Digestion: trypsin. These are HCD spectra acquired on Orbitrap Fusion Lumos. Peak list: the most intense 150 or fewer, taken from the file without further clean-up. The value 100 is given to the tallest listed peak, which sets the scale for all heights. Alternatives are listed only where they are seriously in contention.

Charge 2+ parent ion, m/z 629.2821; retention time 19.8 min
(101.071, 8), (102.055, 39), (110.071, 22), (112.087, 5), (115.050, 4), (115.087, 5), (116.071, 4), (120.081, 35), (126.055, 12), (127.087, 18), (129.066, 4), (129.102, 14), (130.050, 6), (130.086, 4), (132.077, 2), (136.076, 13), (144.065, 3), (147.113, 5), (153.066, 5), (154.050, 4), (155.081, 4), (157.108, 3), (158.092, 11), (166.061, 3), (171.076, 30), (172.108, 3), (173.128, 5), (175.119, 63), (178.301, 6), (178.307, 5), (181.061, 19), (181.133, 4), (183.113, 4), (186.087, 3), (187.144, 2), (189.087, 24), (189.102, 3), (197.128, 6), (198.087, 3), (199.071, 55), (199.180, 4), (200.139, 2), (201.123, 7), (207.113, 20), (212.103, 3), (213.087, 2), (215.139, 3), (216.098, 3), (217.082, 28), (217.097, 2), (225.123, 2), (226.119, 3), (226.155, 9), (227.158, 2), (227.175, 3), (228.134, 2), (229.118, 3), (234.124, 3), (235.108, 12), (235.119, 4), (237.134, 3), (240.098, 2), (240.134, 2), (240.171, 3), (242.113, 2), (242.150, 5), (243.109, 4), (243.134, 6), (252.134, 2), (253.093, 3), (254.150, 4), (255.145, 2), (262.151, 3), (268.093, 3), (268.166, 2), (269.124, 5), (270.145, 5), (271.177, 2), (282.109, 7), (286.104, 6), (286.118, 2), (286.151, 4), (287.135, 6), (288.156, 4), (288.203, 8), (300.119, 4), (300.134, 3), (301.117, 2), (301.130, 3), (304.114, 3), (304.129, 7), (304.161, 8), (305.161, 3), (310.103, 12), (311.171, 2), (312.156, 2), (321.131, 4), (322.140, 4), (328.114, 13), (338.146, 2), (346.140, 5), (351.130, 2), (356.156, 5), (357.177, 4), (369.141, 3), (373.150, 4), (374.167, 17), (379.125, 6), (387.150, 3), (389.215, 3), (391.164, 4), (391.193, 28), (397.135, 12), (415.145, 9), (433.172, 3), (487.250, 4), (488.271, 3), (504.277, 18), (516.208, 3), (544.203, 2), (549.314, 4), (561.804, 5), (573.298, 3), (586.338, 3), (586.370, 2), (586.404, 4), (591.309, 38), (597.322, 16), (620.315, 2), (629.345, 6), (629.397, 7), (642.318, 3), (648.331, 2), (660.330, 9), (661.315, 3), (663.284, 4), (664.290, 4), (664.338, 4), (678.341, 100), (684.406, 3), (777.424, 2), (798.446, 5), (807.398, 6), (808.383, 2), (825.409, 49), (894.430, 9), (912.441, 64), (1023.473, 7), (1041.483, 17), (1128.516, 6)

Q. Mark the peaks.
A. y1 at 175.119, y2 at 304.161, y3 at 391.193, y4 at 504.277, y5 at 591.309, y6 at 678.341, y7 at 825.409, y8 at 912.441, y9 at 1041.483, y10 at 1128.516, b2 at 217.082, y1-18 at 157.108, y1-17 at 158.092, y2-18 at 286.151, y2-17 at 287.135, y3-17 at 374.167, y4-17 at 487.250, y5-18 at 573.298, y6-18 at 660.330, y6-17 at 661.315, y7-18 at 807.398, y7-17 at 808.383, y8-18 at 894.430, y9-18 at 1023.473, b2-18 at 199.071, b3-18 at 328.114, b4-18 at 415.145, a1 at 102.055, a2 at 189.087, int. SI-28 at 173.128, int. SI-18 at 183.113, int. SI at 201.123, int. SF-28 at 207.113, int. SF-18 at 217.097, int. SF at 235.108, int. SSI-18 at 270.145, int. SES-18 at 286.104, int. SSI at 288.156, int. SES at 304.114, int. SFS-18 at 304.129, int. SFS at 322.140, Imm-R-17 at 112.087, Imm-F at 120.081, y2+i at 305.161

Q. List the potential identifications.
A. ESESFSSISER
Match confidence: 0.99

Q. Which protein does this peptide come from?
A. Lamin (O3P69_013522, A0AAW0SAQ6), residues 536 to 546.

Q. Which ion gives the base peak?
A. m/z 678.341 = y6; the last 6 residues (SSISER), charge 1+.

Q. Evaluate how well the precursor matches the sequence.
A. Taking 629.2833 as the calculated m/z, the error equals -1.9 ppm.